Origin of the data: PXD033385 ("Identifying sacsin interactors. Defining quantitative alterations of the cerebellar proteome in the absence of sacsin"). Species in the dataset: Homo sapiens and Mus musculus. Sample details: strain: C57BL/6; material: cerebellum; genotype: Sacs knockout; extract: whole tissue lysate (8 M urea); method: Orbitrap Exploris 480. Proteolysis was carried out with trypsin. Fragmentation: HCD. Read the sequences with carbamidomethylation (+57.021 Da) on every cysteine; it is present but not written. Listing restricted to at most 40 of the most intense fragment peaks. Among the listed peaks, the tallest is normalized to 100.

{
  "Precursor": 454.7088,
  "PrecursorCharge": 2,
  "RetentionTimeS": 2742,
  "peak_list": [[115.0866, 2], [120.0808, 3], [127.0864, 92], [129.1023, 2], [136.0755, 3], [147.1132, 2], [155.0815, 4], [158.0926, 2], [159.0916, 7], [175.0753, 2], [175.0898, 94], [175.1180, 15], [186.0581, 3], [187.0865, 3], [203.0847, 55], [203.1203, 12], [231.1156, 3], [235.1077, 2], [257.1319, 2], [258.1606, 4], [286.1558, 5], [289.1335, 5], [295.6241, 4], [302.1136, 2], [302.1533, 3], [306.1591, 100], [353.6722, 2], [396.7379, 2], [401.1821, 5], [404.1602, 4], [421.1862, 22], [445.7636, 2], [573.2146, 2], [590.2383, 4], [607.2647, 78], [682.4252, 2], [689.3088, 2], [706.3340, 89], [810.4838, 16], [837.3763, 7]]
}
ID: AMVWDMR (confidence 99%)
Mods: none
Monoisotopic mass: 907.4044 Da
Backbone bonds with an ion: 6 of 6
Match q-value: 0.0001
Order not fixed by the main ion series: none
Peak annotations:
y1+ 175.1180
y2+ 306.1591
y3+ 421.1862
y4+ 607.2647
y5+ 706.3340
y5++ 353.6722
y6+ 837.3763
b2+ 203.0847
b3+ 302.1533
y1-NH3+ 158.0926
y2-NH3+ 289.1335
y3-NH3+ 404.1602
y4-NH3+ 590.2383
y4-NH3++ 295.6241
y5-NH3+ 689.3088
a2+ 175.0898
int(MV-CO) 203.1203
int(MV) 231.1156
int(VW-CO) 258.1606
int(VW) 286.1558
int(WD) 302.1136
int(VWD) 401.1821
immonium W 159.0916